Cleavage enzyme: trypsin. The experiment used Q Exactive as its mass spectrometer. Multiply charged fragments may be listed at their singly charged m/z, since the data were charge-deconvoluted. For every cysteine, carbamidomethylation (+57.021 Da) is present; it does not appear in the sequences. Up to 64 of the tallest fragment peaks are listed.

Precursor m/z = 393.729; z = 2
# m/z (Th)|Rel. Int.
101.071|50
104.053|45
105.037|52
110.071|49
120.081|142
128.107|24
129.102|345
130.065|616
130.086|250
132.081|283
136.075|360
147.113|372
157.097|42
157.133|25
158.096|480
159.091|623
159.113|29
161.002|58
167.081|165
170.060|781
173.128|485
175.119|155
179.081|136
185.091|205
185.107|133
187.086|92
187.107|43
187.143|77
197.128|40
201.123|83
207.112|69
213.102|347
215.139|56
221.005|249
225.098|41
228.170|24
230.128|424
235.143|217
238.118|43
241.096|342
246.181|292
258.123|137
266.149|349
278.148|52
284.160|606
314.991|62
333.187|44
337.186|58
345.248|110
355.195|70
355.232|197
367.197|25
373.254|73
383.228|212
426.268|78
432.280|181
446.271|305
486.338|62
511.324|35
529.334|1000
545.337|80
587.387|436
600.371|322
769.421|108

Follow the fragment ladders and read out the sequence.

The neutral mass is 785.443 Da for the 2+ precursor at m/z 393.729.

With water plus a proton (19.018) as the starting point, the y ladder from the C-terminus reads:
y1 147.113: +128.095 = K
y2 246.181: +99.068 = V
y3 345.248: +99.067 = V
y4 432.280: +87.032 = S
y5 529.334: +97.054 = P
y6 600.371: +71.037 = A
Last y -> MH+ (whole peptide): 186.08 = W

We match the spectrum to WAPSVVK, calculated mass 785.444 Da.

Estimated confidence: confident, 99%
Peak assignments:
* 129.10 = y1-H2O
* 130.09 = y1-NH3
* 147.11 = y1
* 159.09 = imm. W
* 228.17 = y2-H2O
* 230.13 = a2
* 246.18 = y2
* 258.12 = b2
* 266.15 = int(PSV-H2O)
* 284.16 = int(PSV)
* 345.25 = y3
* 355.20 = int(APSV)
* 383.23 = int(PSVV)
* 432.28 = y4
* 511.32 = y5-H2O
* 529.33 = y5
* 600.37 = y6